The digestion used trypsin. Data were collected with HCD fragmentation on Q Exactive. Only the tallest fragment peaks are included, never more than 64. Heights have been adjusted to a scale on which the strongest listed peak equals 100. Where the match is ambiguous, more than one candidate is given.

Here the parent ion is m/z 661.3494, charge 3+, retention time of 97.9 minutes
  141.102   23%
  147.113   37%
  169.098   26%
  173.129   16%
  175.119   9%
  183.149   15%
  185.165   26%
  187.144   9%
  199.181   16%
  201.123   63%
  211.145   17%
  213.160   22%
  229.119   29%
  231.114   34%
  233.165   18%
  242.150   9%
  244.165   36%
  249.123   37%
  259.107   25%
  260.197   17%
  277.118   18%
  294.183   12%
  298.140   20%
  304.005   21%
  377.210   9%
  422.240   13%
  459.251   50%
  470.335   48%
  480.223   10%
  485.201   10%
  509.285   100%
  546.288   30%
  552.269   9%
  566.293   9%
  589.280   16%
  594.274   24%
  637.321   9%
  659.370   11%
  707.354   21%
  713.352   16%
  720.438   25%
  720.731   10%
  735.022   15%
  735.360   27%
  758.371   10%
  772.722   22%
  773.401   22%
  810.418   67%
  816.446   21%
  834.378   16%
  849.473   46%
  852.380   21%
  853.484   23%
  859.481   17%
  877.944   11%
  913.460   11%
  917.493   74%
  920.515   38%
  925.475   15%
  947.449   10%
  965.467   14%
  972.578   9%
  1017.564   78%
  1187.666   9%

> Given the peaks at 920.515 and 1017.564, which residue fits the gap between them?
Taking the difference yields 97.049, in agreement with proline (P), residue mass 97.053.

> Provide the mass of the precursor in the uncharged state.
Mass (neutral) 1981.026 Da, computed as (m/z − 1.00728) × 3.

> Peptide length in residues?
18 amino acid residues.

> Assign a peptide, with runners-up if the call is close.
{"DLGQFYAGLPAESYPIIK": 0.99}

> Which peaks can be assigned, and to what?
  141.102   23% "unknown"
  147.113   37% "y1"
  169.098   26% "unknown"
  173.129   16% "unknown"
  175.119   9% "unknown"
  183.149   15% "unknown"
  185.165   26% "unknown"
  187.144   9% "y3++"
  199.181   16% "unknown"
  201.123   63% "a2"
  211.145   17% "unknown"
  213.160   22% "unknown"
  229.119   29% "b2"
  231.114   34% "unknown"
  233.165   18% "unknown"
  242.150   9% "AGL internal"
  244.165   36% "unknown"
  249.123   37% "unknown"
  259.107   25% "unknown"
  260.197   17% "y2"
  277.118   18% "unknown"
  294.183   12% "unknown"
  298.140   20% "PAE internal"
  304.005   21% "unknown"
  377.210   9% "unknown"
  422.240   13% "unknown"
  459.251   50% "unknown"
  470.335   48% "y4"
  480.223   10% "unknown"
  485.201   10% "unknown"
  509.285   100% "y9++"
  546.288   30% "unknown"
  552.269   9% "unknown"
  566.293   9% "unknown"
  589.280   16% "unknown"
  594.274   24% "unknown"
  637.321   9% "unknown"
  659.370   11% "unknown"
  707.354   21% "unknown"
  713.352   16% "unknown"
  720.438   25% "y6"
  720.731   10% "unknown"
  735.022   15% "unknown"
  735.360   27% "unknown"
  758.371   10% "unknown"
  772.722   22% "unknown"
  773.401   22% "unknown"
  810.418   67% "unknown"
  816.446   21% "unknown"
  834.378   16% "b8-H2O"
  849.473   46% "y7"
  852.380   21% "unknown"
  853.484   23% "unknown"
  859.481   17% "unknown"
  877.944   11% "unknown"
  913.460   11% "unknown"
  917.493   74% "unknown"
  920.515   38% "y8"
  925.475   15% "unknown"
  947.449   10% "unknown"
  965.467   14% "b9"
  972.578   9% "unknown"
  1017.564   78% "y9"
  1187.666   9% "y11"

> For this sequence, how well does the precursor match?
The m/z calculates to 661.3472, so the error is +3.4 ppm.

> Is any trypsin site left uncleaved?
None were missed.

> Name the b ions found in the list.
b2 and b9.

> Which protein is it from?
EPM2A interacting protein 1 (EPM2AIP1, A0AAA9T2N9), residues 525 to 542.